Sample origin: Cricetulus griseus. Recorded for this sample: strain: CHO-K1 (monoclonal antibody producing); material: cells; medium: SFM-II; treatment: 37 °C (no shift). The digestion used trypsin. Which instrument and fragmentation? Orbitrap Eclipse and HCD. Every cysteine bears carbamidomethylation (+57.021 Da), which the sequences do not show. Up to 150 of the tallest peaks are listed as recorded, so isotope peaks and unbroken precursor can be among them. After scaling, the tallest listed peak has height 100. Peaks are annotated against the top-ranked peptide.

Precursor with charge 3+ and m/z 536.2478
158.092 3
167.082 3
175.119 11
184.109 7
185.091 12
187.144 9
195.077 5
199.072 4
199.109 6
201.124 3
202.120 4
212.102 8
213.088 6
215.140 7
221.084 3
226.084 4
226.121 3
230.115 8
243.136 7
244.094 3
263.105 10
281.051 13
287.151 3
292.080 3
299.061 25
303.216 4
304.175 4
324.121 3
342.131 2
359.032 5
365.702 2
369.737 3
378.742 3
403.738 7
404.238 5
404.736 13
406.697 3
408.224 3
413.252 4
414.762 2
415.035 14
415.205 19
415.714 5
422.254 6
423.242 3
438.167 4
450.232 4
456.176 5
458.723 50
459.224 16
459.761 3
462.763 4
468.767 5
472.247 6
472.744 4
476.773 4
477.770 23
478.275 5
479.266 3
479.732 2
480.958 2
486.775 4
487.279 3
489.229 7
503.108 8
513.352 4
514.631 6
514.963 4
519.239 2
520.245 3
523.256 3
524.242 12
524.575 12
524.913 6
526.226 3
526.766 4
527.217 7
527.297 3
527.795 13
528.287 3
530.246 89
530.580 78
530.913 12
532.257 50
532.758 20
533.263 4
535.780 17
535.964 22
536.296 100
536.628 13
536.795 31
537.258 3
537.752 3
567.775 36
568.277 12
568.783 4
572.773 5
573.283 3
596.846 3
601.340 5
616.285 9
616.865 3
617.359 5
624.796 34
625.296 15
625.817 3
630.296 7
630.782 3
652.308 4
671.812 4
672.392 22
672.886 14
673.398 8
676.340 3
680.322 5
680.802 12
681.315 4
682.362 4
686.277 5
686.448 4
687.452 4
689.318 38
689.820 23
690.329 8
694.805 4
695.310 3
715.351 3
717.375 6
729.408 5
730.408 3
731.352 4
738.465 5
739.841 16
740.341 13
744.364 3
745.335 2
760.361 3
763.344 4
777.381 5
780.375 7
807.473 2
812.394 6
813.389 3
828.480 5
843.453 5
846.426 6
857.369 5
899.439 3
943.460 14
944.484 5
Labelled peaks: y1 +R = 175.119, y7++ = 415.205, y8++ +S = 458.723, y9++ +F = 532.257, y10++ +A = 567.775, y11++ +N = 624.796, y12++ +E = 689.318, y13++ +T = 739.841, b2 +QT = 230.115, y1-NH3 = 158.092, y7-NH3++ = 406.697, y9-H2O++ = 523.256, y11-NH3++ = 616.285, y12-NH3++ = 680.802, b2-H2O = 212.102, b2-NH3 = 213.088, b3-NH3 = 342.131, b4-NH3 = 456.176, b5-H2O = 526.226, b8-H2O = 857.369, a2 = 202.120, parent-H2O+++ = 530.246, internal-SP-H2O = 167.082, internal-SP = 185.091, y8++ iso1 = 459.224, parent-H2O+++ iso1 = 530.580, parent-H2O+++ iso2 = 530.913, y9++ iso1 = 532.758, y9++ iso2 = 533.263, y10++ iso1 = 568.277, y10++ iso2 = 568.783, y11++ iso1 = 625.296, y12++ iso1 = 689.820, y13++ iso1 = 740.341
Rank 1: QTENAFSPSRPGCR
Certainty: 0.99
Other candidates: none
PTMs: only the fixed ones | Error: -6.4 ppm | Matched intensity: 44% | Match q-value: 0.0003 | Neutral mass: 1605.722 Da | Order not shown by the fragments: P8-C13